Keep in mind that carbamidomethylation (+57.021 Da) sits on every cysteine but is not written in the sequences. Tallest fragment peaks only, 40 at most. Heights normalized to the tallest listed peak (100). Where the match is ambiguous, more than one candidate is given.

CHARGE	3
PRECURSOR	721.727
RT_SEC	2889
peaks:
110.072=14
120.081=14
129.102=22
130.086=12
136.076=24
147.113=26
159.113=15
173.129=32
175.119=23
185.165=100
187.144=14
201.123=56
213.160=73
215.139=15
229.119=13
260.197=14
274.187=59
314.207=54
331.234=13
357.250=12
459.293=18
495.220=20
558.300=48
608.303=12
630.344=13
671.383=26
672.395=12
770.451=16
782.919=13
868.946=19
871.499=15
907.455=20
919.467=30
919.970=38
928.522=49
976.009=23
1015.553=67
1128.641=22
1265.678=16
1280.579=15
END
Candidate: IVITGDADIDHDQVLVQAIK
Reliability: 90%
Formula: C95H159N25O32 | Calculated mass: 2162.1583 Da | Bonds covered: 9 of 19 | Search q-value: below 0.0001 | Residues whose order the peaks leave open: I1-V2, G5-D6, A7-I9, D10-V16
Peak assignments: 110.072 [imm. H]; 129.102 [y1-H2O]; 130.086 [y1-NH3]; 147.113 [y1]; 185.165 [a2]; 213.160 [b2]; 260.197 [y2]; 314.207 [y3-NH3]; 331.234 [y3]; 459.293 [y4]; 782.919 [y14++]; 868.946 [y16++]; 919.467 [y17++]; 919.970 [y17++ isotope]; 976.009 [y18++]; 1265.678 [y11]
Further peaks fit a co-eluting peptide: SIILSGTVLPSAQR/2 at m/z 721.42, with 175.119 [y1]; 201.123 [b2]; 558.300 [y5]; 671.383 [y6]; 672.395 [b7]; 770.451 [y7]; 871.499 [y8]; 928.522 [y9]; 1015.553 [y10]; 1128.641 [y11]

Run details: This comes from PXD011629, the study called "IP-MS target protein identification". Experimental condition: material: SDS-PAGE gel band of immunoprecipitate; treatment: immunoprecipitation with monoclonal antibody; extract: antibody pull-down, in-gel digest. Enzyme: trypsin. MS/MS fragmentation: HCD.